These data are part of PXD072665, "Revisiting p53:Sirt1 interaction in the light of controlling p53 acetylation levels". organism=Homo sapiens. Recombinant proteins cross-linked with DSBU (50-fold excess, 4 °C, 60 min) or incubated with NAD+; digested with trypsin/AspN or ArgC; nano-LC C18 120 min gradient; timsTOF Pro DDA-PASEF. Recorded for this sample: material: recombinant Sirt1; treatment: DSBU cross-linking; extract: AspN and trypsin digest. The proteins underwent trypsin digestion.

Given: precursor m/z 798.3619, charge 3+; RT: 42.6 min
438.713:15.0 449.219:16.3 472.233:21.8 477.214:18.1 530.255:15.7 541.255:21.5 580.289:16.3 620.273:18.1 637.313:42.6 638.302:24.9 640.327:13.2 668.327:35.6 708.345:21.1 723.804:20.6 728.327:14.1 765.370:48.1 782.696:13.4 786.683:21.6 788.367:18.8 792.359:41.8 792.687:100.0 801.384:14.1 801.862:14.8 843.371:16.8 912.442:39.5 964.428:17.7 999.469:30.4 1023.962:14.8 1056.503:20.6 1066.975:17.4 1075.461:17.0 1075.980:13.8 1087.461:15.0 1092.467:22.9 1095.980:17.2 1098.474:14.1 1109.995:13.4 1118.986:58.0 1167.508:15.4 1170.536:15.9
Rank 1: RSGGGGGRFSSCGGGGGSFGAGGGFGSR, probability 90%
Mods: none | Mass error: +6.8 ppm | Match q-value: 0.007 | Organism: Homo sapiens | Order taken from the database: G7-G14, F25-S27
Labelled peaks:
  580.29 y6
  637.31 y7
  708.35 y8
  765.37 y9
  912.44 y10
  999.47 y11
  1056.50 y12
  1170.54 y14
  1075.46 y26^2
  1118.99 y27^2
  472.23 b6
  843.37 b20^2
  964.43 b24^2
  1110.00 b27^2
  449.22 y4-NH3
  620.27 y7-NH3
  1066.98 y26-NH3^2
  668.33 b8-NH3
  1092.47 b12-NH3
  792.36 prec-H2O^3
  792.69 prec-NH3^3